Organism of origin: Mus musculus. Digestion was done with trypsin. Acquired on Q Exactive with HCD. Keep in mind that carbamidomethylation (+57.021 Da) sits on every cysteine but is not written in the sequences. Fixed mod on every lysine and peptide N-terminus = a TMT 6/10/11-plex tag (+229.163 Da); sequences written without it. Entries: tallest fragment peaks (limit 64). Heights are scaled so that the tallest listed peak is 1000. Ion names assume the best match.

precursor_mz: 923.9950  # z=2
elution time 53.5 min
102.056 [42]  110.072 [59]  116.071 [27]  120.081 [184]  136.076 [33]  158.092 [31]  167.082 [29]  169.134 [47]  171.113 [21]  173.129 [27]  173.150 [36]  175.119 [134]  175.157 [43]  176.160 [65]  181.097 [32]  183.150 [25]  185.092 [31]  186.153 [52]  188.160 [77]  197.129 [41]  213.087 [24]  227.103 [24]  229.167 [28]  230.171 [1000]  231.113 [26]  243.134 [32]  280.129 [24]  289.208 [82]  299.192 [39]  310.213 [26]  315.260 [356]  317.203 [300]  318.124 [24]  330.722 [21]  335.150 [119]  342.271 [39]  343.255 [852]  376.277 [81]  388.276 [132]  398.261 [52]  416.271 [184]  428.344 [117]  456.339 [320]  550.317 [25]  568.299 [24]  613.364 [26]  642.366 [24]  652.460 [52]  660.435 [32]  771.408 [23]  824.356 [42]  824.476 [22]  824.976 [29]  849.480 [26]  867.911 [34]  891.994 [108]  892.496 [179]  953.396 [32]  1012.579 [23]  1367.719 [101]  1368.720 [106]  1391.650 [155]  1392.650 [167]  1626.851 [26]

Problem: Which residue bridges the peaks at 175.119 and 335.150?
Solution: The interval measures 160.031 and matches cysteine (C) with carbamidomethylation, residue mass 160.031.

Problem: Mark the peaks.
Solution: {"175.119": "y1", "335.150": "y2", "824.356": "y7", "953.396": "y8", "1391.650": "y12", "343.255": "b1", "456.339": "b2", "652.460": "b4", "158.092": "y1-NH3", "318.124": "y2-NH3", "315.260": "a1", "428.344": "a2", "310.213": "internal IPV", "568.299": "internal PVIEE", "102.056": "immonium E", "230.171": "intact tag", "1392.650": "y12 iso1"}

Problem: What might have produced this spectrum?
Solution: LIPVIEETTSAECR (very high, 99%)

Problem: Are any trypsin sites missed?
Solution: Missed cleavages: none.

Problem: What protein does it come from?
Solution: Ras GTPase-activating protein 4 (Rasa4, Q6PFQ7), residues 289 to 302.

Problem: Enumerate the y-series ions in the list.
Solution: y1, y2, y7, y8 and y12.

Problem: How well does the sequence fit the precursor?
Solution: Taking 923.9927 as the calculated m/z, the error equals +2.5 ppm.